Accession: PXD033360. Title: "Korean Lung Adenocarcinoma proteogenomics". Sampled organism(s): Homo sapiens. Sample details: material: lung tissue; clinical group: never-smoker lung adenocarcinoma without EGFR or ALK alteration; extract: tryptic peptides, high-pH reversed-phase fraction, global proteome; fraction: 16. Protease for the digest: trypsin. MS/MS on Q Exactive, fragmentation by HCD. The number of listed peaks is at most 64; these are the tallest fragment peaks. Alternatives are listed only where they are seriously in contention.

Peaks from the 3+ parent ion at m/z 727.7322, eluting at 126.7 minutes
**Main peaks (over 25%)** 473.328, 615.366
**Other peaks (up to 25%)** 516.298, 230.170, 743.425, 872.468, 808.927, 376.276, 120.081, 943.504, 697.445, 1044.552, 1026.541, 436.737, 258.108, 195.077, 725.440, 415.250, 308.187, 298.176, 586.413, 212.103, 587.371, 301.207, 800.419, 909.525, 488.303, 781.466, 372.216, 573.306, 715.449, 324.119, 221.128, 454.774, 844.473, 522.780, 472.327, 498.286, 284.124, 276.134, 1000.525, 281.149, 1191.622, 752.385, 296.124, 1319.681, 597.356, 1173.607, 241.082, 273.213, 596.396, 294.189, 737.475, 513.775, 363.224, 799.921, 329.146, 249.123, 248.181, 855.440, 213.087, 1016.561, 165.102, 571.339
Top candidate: [TMT6plex]-ANTVQEATFQM[Oxidation]ELPK[TMT6plex] - 90%
PTMs: a TMT 6/10/11-plex tag on the N-terminus, oxidation on M11 and a TMT 6/10/11-plex tag on K15 | Monoisotopic mass: 2180.1553 Da | Mass error: +8.9 ppm | Share of listed intensity explained: 75% | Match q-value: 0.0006 | Protein match: Inter-alpha-trypsin inhibitor heavy chain H4 (ITIH4, Q14624) | Location: 61-75 | Organism: Homo sapiens | Measured neutral mass: 2180.175 Da | Order not fixed by the main ion series: none
Fragment assignments: [(376.276, "y1"), (473.328, "y2"), (586.413, "y3"), (715.449, "y4"), (301.207, "b1"), (415.250, "b2"), (516.298, "b3"), (615.366, "b4"), (743.425, "b5"), (872.468, "b6"), (943.504, "b7"), (1044.552, "b8"), (1191.622, "b9"), (1319.681, "b10"), (697.445, "y4-H2O"), (844.473, "y5-H2O"), (498.286, "b3-H2O"), (597.356, "b4-H2O"), (855.440, "b6-NH3"), (1026.541, "b8-H2O"), (1173.607, "b9-H2O"), (273.213, "a1"), (488.303, "a3"), (587.371, "a4"), (1016.561, "a8"), (221.128, "int(TF-CO)"), (249.123, "int(TF)"), (258.108, "int(QE)"), (276.134, "int(FQ)"), (329.146, "int(QEA)"), (120.081, "imm(F)"), (230.170, "intact tag")]